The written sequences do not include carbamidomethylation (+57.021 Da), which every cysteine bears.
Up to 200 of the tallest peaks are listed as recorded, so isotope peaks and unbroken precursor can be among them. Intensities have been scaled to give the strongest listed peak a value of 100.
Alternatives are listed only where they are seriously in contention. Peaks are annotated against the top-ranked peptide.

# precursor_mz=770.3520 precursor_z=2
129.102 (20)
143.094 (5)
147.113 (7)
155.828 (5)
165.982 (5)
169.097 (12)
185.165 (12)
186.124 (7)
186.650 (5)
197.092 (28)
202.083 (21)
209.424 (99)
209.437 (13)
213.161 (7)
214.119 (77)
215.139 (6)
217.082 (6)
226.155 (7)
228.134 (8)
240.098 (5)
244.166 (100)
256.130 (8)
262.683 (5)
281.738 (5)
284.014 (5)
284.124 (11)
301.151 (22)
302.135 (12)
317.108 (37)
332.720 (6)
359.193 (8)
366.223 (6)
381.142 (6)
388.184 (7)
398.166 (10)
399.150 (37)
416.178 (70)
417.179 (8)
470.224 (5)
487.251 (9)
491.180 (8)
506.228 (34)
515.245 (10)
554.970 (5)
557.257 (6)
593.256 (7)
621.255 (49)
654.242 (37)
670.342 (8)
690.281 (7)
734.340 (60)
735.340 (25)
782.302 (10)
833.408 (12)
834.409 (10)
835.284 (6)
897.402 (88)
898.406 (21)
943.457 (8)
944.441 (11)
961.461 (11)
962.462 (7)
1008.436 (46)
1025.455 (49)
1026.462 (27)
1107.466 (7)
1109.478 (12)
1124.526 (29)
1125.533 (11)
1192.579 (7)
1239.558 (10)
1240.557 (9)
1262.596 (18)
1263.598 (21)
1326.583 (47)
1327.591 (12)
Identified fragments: y1 +K 147.113 | y2 +P 244.166 | y3 +D 359.193 | y4 +M(+15.99) 506.228 | y5 +D 621.255 | y6 +L 734.340 | y7 +Y 897.402 | y8 +Q 1025.455 | y9 +V 1124.526 | y10 +D 1239.558 | y11 +S 1326.583 | b2 +VN 214.119 | b3 +S 301.151 | b4 +D 416.178 | b5 +V 515.245 | y1-H2O 129.102 | y2-H2O 226.155 | y5-CH4SO 557.257 | y6-CH4SO 670.342 | y7-CH4SO 833.408 | y8-CH4SO 961.461 | y8-NH3 1008.436 | y11-CH4SO 1262.596 | b2-NH3 197.092 | b3-NH3 284.124 | b4-H2O 398.166 | b4-NH3 399.150 | a2 186.124 | a4 388.184 | a5 487.251 | internal NS 202.083 | internal VQ 228.134 | internal SDV 302.135 | internal NSD 317.108 | internal LDM(+15.99)D 491.180 | b4 M+1 417.179 | y6 M+1 735.340 | y7-CH4SO M+1 834.409 | y7 M+1 898.406 | y8-CH4SO M+1 962.462 | y8 M+1 1026.462 | y9 M+1 1125.533 | y10 M+1 1240.557 | y11-CH4SO M+1 1263.598 | y11 M+1 1327.591
Candidates, best first:
#1 VNSDVQYLDM(+15.99)DPK: very high
PTMs: oxidation on M10; Formula: C65H102N16O25S; Calculated mass: 1538.6923 Da; Error: -1.8 ppm; Share of listed intensity explained: 77%; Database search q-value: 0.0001; Protein match: 3-amino-5-hydroxybenzoic acid synthase (slr1140, P73264); Protein's organism: Synechocystis sp.

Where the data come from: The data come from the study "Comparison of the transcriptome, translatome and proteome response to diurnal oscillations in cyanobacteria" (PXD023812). Taxonomy: Synechocystis sp. PCC 6803 substr. GT-I. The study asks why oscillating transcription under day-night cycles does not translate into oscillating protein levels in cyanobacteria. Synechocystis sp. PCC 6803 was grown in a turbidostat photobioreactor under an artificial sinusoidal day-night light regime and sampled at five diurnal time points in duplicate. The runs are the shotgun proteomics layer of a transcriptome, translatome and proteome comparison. Sample conditions: strain: PCC 6803 substrain GT-I; material: cells; medium: BG-11; setting: turbidostat photobioreactor, artificial day-night light regime, 7% CO2. The proteins underwent trypsin digestion. Acquired on Q Exactive HF with HCD.